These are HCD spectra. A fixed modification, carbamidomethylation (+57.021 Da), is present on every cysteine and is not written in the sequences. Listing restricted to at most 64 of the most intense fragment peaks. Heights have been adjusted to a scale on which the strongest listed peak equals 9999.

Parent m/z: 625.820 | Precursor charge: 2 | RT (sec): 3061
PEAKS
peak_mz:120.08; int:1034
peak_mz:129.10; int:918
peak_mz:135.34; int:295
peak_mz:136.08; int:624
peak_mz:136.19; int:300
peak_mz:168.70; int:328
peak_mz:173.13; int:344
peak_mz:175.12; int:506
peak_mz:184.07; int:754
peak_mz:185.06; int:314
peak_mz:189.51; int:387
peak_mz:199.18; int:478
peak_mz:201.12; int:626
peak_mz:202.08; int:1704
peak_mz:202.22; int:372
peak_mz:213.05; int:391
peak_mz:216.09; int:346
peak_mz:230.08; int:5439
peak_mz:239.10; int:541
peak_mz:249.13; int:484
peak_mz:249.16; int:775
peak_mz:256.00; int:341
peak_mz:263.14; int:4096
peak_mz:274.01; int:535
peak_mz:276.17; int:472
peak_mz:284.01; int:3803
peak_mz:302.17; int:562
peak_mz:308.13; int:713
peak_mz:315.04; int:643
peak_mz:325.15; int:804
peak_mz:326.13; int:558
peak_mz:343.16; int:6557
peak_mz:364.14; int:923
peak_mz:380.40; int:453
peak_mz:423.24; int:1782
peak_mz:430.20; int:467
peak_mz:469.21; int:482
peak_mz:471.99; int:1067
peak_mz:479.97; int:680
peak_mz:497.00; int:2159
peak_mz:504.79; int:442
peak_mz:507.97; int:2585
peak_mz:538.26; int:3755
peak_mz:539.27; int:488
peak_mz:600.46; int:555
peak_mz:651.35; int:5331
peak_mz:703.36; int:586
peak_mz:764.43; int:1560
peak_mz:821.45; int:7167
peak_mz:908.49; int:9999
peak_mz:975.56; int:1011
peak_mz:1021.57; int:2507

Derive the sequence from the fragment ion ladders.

The precursor ion at m/z 625.820 carries charge 2+, so its neutral mass is 1249.625 Da.

Take water plus a proton (19.018) as the start and read the y series from the C-terminus:
y1 175.12: +156.10 = R
y2 276.17: +101.05 = T
y3 423.24: +147.07 = F
y4 538.26: +115.02 = D
y5 651.35: +113.09 = L/I
y6 764.43: +113.08 = L/I
y7 821.45: +57.02 = G
y8 908.49: +87.04 = S
y9 1021.57: +113.08 = L/I
Delta (MH+ - last y): 229.06 = maybe D + N; order not shown

With a proton (1.007) as the starting point, the b ladder from the N-terminus reads:
b2 230.08: +229.07 = maybe D + N; order not shown
b3 343.16: +113.08 = L/I

So far the sequence reads (229.07 Da)LSGLLDFTR, with masses in place of the unread parts. Read L as L or I.

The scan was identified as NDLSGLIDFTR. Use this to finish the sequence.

- ND: calculated 229.070, observed 229.07
Peptide mass: 1249.630 Da (calculated).

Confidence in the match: 0.90
Peak assignments: 120.08 = imm. F, 173.13 = internal-LS-CO, 175.12 = y1, 201.12 = internal-LS, 202.08 = a2, 213.05 = b2-NH3, 230.08 = b2, 249.13 = internal-FT, 276.17 = y2, 325.15 = b3-H2O, 326.13 = b3-NH3, 343.16 = b3, 423.24 = y3, 469.21 = b5-H2O, 538.26 = y4, 651.35 = y5, 764.43 = y6, 821.45 = y7, 908.49 = y8, 1021.57 = y9